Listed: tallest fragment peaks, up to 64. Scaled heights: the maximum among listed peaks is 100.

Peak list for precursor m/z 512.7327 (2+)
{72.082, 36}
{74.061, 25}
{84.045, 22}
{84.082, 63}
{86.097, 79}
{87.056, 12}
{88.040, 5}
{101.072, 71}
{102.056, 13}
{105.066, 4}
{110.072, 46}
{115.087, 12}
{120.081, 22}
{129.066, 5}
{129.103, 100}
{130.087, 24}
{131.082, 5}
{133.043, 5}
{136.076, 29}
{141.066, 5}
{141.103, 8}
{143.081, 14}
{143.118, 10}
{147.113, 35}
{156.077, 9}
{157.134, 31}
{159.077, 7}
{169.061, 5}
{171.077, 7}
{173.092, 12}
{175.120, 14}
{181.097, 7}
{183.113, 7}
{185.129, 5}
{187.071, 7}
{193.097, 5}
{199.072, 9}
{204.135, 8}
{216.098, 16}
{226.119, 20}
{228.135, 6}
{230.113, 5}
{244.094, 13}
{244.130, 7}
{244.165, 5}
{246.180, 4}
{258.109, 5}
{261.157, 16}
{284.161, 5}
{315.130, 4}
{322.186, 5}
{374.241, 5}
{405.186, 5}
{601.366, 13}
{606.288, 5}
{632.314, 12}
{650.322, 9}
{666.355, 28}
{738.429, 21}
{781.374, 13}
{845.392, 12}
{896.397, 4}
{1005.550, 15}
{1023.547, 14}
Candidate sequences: {"(+57.02)-ADDYEQVK": 0.80}
Precursor neutral mass: 1023.451 Da
Fragment assignments:
y1: 147.113
y2: 246.180
y3: 374.241
y5: 666.355
y6: 781.374
y7: 896.397
b1: 129.066
b2: 244.094
y1-H2O: 129.103
y1-NH3: 130.087
a1: 101.072
a2: 216.098
immonium V: 72.082
immonium E-H2O: 84.045
immonium K-NH3: 84.082
immonium D: 88.040
immonium E: 102.056
immonium Y: 136.076

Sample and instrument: Sampled organism(s): Mus musculus. Experimental condition: strain: NOD; material: pancreatic islets. Digestion of the proteins employed trypsin. The measurements were made on timsTOF. Charge deconvolution was applied to those fragments whose charge was readable.